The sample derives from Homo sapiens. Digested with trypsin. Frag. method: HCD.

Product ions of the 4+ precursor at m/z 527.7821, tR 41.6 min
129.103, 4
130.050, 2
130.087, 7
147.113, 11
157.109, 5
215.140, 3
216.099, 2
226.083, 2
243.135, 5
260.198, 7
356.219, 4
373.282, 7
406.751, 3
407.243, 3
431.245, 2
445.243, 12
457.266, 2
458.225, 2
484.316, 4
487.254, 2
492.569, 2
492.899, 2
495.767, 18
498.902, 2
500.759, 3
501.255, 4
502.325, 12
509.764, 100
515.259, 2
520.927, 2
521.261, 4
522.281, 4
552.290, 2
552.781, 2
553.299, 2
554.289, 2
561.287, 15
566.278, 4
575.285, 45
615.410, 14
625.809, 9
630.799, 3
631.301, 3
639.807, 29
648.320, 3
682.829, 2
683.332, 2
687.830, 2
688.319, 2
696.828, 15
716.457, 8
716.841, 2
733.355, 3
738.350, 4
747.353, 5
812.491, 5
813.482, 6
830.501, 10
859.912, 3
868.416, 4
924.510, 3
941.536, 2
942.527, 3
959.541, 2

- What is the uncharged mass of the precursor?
  (m/z − 1.00728) × 4 = 2107.099 Da.

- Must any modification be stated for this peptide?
  The answer is yes: deamidation on Q17.

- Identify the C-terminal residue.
  Lysine, written K.

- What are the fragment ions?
  y1 +K 147.11 | y2 +I 260.20 | y3 +L 373.28 | y4 +Q(+0.98) 502.33 | y5 +L 615.41 | y6 +T 716.46 | y7 +N 830.50 | y8 +E 959.54 | b10++ 445.24 | b11++ +E 509.76 | b12++ +M 575.29 | b13++ +E 639.81 | b14++ +N 696.83 | b15++ +T 747.35 | b17++ +LQ(+0.98) 868.42 | y1-H2O 129.10 | y1-NH3 130.09 | y4-H2O 484.32 | y7-H2O 812.49 | y7-NH3 813.48 | y7-H2O++ 406.75 | y7-NH3++ 407.24 | y8-H2O 941.54 | b11-H2O++ 500.76 | b11-NH3++ 501.26 | b12-H2O++ 566.28 | b13-H2O++ 630.80 | b14-NH3++ 688.32 | b15-H2O++ 738.35 | TL internal 215.14 | NT internal 216.10 | LQ(+0.98) internal 243.14 | LQ(+0.98)L internal 356.22 | TLQ(+0.98)L internal 457.27 | ENTL internal 458.23 | PGRPGG internal 522.28 | b13-H2O++ iso1 631.30

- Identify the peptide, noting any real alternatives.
  RPPGRPGGGGEMENTLQ(+0.98)LIK
Chance of being right: 99%

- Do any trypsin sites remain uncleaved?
  None.

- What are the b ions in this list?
  b10, b11, b12, b13, b14, b15 and b17.